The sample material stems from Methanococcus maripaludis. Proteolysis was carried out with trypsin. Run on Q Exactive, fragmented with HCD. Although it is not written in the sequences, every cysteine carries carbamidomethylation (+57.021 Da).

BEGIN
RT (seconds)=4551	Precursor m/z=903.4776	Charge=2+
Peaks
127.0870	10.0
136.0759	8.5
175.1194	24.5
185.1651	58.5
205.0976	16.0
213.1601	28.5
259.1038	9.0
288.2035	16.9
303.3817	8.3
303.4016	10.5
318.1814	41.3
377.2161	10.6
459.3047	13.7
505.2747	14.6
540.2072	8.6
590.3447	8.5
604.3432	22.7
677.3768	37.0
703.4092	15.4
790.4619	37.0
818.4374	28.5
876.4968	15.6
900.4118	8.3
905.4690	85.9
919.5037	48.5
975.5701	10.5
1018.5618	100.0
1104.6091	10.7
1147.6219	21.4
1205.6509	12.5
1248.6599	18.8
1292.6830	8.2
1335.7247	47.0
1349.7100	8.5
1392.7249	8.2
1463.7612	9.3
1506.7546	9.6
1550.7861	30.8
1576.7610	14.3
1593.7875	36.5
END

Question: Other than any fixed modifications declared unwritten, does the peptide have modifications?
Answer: Yes; carbamylation on K15.

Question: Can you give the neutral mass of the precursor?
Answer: The expression (m/z − 1.00728) × 2 evaluates to 1804.941 Da.

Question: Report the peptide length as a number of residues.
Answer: 17 residues in total.

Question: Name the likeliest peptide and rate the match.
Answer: IVSGGGSTEVELSMK(+43.01)LR - 0.90

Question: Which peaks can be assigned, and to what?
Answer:
ion	m/z
y1	175.1194
a2	185.1651
b2	213.1601
int SGGG	259.1038
y2	288.2035
y3	459.3047
y4	590.3447
y5	677.3768
y6	790.4619
y7	919.5037
y9	1147.6219
y10	1248.6599
y12	1392.7249
y14	1506.7546
y15-NH3	1576.7610
y15	1593.7875

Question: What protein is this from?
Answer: Thermosome subunit (H0S71_04300, A0A7J9S155), residues 400 to 416 (other genes whose proteins hold it: 1).

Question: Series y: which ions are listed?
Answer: y1, y2, y3, y4, y5, y6, y7, y9, y10, y12, y14 and y15.

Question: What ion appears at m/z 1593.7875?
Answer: The peak at m/z 1593.7875 is assigned to y15, which represents the last 15 residues (SGGGSTEVELSMKLR), charge 1+.